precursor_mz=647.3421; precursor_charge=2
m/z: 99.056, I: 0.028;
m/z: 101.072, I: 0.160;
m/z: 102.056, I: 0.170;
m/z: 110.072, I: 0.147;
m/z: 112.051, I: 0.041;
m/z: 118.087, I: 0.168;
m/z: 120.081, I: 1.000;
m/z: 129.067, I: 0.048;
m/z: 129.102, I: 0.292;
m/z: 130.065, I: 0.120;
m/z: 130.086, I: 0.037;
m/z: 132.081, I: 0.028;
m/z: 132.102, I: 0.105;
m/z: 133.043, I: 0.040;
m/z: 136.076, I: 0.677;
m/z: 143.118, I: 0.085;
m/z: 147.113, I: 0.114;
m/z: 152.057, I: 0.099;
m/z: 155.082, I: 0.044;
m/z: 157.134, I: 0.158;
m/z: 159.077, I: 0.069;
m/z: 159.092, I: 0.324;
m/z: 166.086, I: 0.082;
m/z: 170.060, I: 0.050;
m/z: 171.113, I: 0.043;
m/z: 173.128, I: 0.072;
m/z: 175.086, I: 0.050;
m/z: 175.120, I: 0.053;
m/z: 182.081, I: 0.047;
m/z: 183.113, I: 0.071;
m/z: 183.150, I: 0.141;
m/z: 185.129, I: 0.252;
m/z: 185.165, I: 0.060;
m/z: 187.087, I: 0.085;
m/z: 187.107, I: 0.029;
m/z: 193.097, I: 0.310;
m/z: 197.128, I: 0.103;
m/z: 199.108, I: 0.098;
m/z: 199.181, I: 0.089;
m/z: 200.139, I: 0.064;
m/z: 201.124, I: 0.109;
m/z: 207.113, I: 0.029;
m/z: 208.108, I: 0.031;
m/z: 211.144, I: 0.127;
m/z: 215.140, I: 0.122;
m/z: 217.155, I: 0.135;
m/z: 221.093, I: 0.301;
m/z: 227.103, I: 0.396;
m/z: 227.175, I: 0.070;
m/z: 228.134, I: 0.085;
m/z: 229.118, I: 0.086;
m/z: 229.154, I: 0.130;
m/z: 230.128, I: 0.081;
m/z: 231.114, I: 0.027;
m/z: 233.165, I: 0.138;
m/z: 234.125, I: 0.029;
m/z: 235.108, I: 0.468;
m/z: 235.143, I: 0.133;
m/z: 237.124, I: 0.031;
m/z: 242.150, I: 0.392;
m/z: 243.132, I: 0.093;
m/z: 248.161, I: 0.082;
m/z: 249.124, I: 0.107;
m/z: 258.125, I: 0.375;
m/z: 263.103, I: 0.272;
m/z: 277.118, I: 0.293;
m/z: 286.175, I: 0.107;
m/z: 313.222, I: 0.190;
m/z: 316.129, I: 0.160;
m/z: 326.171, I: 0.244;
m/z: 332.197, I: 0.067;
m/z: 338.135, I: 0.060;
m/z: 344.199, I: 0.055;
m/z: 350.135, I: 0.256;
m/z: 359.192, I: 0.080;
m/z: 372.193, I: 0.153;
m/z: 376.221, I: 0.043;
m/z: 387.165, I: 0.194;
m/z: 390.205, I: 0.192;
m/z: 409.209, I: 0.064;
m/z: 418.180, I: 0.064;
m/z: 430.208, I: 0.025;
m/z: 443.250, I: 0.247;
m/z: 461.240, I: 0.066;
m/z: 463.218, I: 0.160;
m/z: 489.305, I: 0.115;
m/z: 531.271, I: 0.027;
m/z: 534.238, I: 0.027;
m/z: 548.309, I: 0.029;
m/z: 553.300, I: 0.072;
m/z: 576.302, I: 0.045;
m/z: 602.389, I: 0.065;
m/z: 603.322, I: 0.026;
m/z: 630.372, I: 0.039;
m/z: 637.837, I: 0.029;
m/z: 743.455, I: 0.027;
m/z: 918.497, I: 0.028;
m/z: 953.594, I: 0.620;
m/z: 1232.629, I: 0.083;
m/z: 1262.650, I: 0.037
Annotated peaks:
- y1, 118.087
- y2, 217.155
- y4, 443.250
- b2, 221.093
- b3, 350.135
- b4, 463.218
- b5, 576.302
- y5-H2O, 553.300
- a2, 193.097
- a5, 548.309
- int. PEV, 326.171
- imm. Q, 101.072
- imm. E, 102.056
- imm. F, 120.081
- imm. Y, 136.076
Sequence: GYELLFQPEVV [75%]
Neutral mass: 1292.670 Da

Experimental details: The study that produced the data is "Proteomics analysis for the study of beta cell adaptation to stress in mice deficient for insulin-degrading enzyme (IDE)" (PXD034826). The sample was obtained from Mus musculus. Islets (~100 per mouse) lysed in RIPA, ethanol-precipitated, reduced/alkylated (TCEP/CAA), trypsin digested; nanoLC on 50 cm C18 column, 180 min gradient, Q Exactive Plus, top-10 data-dependent HCD, triplicate injections. The sample: strain: NOD; material: pancreatic islets. Digestion enzyme: trypsin. Fragment peaks have been charge-reduced to 1+ wherever their charge could be determined.